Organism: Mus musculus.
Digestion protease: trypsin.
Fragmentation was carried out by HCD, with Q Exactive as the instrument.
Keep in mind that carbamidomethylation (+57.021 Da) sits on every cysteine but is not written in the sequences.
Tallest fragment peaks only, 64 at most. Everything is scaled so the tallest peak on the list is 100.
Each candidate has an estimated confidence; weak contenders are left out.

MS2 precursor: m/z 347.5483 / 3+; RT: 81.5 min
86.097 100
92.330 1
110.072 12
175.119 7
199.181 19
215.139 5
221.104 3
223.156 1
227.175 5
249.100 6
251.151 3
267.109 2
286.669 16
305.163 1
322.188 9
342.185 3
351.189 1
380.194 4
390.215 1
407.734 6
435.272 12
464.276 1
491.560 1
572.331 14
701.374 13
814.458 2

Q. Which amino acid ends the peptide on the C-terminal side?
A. Arginine, written R.

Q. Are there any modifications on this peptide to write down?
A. No, none to report.

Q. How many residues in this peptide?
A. The peptide has 8 residues.

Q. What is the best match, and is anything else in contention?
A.
1) ILLEHIFR	very high

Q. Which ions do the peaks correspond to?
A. 86.10 -> L/I immonium | 110.07 -> H immonium | 175.12 -> y1 | 199.18 -> a2 | 223.16 -> internal HI-28 | 227.18 -> b2 | 249.10 -> internal EH-18 | 251.15 -> internal HI | 267.11 -> internal EH | 286.67 -> y4(2+) | 305.16 -> y2-17 | 322.19 -> y2 | 342.19 -> y5-18(2+) | 351.19 -> y5(2+) | 380.19 -> internal LEH | 407.73 -> y6(2+) | 435.27 -> y3 | 464.28 -> y7(2+) | 572.33 -> y4 | 701.37 -> y5 | 814.46 -> y6

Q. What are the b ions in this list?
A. b2.

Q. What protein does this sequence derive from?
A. Raftlin (Rftn1, Q6A0D4), residues 95 to 102.